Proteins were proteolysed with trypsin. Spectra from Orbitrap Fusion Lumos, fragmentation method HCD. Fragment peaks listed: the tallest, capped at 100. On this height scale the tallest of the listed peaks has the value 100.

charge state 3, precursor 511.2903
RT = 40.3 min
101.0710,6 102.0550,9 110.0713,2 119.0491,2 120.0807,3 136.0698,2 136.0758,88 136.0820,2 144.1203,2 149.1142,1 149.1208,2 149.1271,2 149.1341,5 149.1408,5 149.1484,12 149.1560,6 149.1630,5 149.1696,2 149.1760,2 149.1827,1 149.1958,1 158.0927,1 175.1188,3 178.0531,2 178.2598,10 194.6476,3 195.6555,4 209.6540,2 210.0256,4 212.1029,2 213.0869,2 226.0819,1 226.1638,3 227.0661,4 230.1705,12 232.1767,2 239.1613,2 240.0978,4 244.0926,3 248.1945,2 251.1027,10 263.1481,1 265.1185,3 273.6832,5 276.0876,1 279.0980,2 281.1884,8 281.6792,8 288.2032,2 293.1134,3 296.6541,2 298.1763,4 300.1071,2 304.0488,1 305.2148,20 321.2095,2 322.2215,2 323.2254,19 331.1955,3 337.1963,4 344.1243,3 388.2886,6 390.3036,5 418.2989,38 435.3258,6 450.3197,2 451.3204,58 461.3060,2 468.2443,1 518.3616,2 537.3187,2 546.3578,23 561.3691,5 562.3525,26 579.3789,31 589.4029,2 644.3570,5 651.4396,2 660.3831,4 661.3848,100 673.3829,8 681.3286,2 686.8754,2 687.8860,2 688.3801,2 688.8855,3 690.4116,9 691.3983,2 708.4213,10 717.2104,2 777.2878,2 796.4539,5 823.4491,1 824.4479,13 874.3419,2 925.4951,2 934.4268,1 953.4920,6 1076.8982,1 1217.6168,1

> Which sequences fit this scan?
[TMTpro]-LQDYEQK[TMTpro] (90%)

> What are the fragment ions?
* 101.07 = Q immonium
* 102.06 = E immonium
* 136.08 = Y immonium
* 226.16 = y1 2+
* 244.09 = internal QD
* 251.10 = internal DY-CO
* 265.12 = internal YE-CO
* 279.10 = internal DY
* 281.68 = y2-NH3 2+
* 293.11 = internal YE
* 305.21 = tag ion
* 390.30 = a1
* 418.30 = b1
* 451.32 = y1
* 518.36 = a2
* 546.36 = b2
* 561.37 = y2-H2O
* 562.35 = y2-NH3
* 579.38 = y2
* 644.36 = b3-NH3
* 661.38 = b3
* 690.41 = y3-H2O
* 691.40 = y3-NH3
* 708.42 = y3
* 796.45 = a4
* 824.45 = b4
* 925.50 = a5
* 953.49 = b5

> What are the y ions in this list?
y1, y2 and y3.

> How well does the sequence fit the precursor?
Taking 511.2919 as the calculated m/z, the error equals -3.2 ppm.

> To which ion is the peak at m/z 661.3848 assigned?
The ion b3 accounts for m/z 661.3848: the first 3 residues (LQD), charge 1+.

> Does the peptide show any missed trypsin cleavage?
It has none.